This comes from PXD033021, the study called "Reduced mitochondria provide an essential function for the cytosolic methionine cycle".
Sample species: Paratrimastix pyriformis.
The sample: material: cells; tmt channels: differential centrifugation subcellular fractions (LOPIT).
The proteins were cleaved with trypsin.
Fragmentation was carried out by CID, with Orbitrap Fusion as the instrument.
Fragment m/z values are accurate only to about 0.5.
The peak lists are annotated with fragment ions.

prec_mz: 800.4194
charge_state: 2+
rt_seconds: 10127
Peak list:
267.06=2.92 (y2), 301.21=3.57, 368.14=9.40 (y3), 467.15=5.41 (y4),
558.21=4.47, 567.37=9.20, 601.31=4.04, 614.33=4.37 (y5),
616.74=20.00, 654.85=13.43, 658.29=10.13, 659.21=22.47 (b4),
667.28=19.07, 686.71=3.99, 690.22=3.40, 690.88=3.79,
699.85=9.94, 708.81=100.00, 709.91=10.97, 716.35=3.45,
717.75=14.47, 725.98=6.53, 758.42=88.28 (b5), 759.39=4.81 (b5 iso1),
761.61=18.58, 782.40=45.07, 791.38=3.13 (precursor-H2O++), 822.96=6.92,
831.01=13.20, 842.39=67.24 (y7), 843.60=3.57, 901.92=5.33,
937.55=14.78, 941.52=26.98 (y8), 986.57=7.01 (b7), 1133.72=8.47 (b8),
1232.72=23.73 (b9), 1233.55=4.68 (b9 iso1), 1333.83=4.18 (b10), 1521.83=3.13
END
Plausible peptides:
* [TMT6plex]-DQSVVPMFVTTF (confidence 99%)
Molecular formula: C71[13C]4H115N14[15N]O21S | Matched intensity: 45% | From protein: NAD(P) transhydrogenase, mitochondrial (PAPYR_8461, B0F474) | Location: 75-86 | Organism: Paratrimastix pyriformis | Neutral mass: 1598.824 Da | Specificity: one end was not made by the enzyme | Order not shown by the fragments: D1-V4, P6-M7, T11-F12